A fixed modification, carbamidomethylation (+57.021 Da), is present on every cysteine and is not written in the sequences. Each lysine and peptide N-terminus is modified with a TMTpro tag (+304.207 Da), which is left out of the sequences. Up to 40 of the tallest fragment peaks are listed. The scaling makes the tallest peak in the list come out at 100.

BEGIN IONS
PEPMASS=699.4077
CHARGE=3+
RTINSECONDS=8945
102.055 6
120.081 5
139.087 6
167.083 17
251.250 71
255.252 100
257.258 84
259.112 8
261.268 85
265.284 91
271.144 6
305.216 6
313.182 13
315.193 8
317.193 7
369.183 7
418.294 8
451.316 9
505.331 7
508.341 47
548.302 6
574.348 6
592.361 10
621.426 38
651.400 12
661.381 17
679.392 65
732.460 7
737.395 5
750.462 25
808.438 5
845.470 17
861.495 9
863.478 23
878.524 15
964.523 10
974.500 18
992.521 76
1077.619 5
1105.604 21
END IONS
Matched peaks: 451.32 = y1 +K; 508.34 = y2 +G; 621.43 = y3 +L; 750.46 = y4 +E; 878.52 = y5 +Q; 418.29 = b1 +L; 505.33 = b2 +S; 592.36 = b3 +S; 679.39 = b4 +S; 863.48 = b6 +PS; 992.52 = b7 +E; 1105.60 = b8 +I; 732.46 = y4-H2O; 861.50 = y5-NH3; 574.35 = b3-H2O; 661.38 = b4-H2O; 845.47 = b6-H2O; 974.50 = b7-H2O; 651.40 = a4; 964.52 = a7; 102.06 = immonium E; 305.22 = tag ion
Top hit: LSSSPSEILQELGK - secure
Modified residues: only the fixed ones
Calculated mass: 2095.2022 Da
Backbone bonds with an ion: 12 of 13
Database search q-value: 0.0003
Termini: one end was not made by the enzyme

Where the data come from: The sample was obtained from Cricetulus griseus. Sample details: run type: fraction series; strain: CHO-K1 GS; material: cells; extract: tryptic peptides, high pH reversed-phase fraction; fraction: fraction 3. Digestion protease: trypsin. Spectra from timsTOF Pro.